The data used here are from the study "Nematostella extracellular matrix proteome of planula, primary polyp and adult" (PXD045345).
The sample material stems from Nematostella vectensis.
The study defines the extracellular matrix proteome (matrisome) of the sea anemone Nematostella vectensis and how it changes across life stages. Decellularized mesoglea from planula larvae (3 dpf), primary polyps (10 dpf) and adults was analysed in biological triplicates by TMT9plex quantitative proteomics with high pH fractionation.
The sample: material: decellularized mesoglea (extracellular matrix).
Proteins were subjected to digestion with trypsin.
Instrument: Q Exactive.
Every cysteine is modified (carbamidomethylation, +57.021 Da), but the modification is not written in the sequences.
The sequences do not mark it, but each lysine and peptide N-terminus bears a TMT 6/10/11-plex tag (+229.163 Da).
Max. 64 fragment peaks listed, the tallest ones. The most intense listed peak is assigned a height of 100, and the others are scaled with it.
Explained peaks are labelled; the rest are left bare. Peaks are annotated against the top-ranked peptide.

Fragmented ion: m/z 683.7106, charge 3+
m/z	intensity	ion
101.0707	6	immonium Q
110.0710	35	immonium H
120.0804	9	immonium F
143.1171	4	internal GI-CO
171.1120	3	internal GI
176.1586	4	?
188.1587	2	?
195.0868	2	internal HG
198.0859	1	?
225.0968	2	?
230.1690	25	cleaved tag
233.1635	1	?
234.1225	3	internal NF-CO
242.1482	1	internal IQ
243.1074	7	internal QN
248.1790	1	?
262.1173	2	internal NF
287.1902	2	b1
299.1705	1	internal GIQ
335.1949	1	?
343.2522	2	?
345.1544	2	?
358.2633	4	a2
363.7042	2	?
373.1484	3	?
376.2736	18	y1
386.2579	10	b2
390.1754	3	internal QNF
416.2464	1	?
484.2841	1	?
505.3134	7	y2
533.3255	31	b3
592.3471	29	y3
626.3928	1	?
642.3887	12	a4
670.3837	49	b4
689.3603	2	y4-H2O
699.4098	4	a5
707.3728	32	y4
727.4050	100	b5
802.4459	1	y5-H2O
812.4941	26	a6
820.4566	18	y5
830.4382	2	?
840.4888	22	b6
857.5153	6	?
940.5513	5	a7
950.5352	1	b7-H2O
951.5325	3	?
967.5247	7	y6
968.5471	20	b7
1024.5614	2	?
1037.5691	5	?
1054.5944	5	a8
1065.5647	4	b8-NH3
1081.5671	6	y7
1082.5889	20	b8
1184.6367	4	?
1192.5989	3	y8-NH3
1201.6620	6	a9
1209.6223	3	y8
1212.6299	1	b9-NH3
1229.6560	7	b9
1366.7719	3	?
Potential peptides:
1. GVFHGIQNFLDSEK	99%
Molecular formula: C88[13C]8H147N21[15N]2O26
Monoisotopic mass: 2048.1097 Da
Precursor error: +0.1 ppm
Intensity explained: 92%
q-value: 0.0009
Protein: Glutamate dehydrogenase (NEMVEDRAFT_v1g243194, A7S6F3)
Species: Nematostella vectensis
Observed mass: 2048.110 Da